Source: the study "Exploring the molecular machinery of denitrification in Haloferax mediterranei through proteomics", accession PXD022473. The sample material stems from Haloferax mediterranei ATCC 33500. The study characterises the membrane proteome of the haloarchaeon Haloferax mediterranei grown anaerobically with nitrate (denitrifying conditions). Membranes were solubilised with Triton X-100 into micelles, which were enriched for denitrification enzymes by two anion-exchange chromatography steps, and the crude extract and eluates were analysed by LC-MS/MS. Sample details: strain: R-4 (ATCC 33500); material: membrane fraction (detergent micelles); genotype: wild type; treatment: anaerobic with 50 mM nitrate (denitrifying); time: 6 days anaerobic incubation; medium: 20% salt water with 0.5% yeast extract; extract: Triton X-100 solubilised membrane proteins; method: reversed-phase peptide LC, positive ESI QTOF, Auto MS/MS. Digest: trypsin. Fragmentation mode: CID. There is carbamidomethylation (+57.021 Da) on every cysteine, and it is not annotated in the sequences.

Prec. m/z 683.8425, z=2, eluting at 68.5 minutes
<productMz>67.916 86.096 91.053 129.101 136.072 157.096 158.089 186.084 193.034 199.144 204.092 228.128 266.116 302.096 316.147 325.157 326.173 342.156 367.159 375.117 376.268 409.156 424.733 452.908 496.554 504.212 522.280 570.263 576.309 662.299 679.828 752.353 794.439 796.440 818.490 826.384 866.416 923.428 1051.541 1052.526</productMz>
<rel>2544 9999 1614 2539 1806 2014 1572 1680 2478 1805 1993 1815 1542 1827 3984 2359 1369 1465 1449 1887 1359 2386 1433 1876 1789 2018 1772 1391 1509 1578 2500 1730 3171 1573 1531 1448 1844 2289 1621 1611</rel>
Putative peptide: SDLADAYLTIER
Chance of being right: 60%
Also possible: -
Neutral mass: 1365.670 Da
Marked peaks: 86.096 [Imm-L/I], 158.089 [y1-NH3], 316.147 [b3], 424.733 [y7-NH3++], 794.439 [y6], 1051.541 [y9]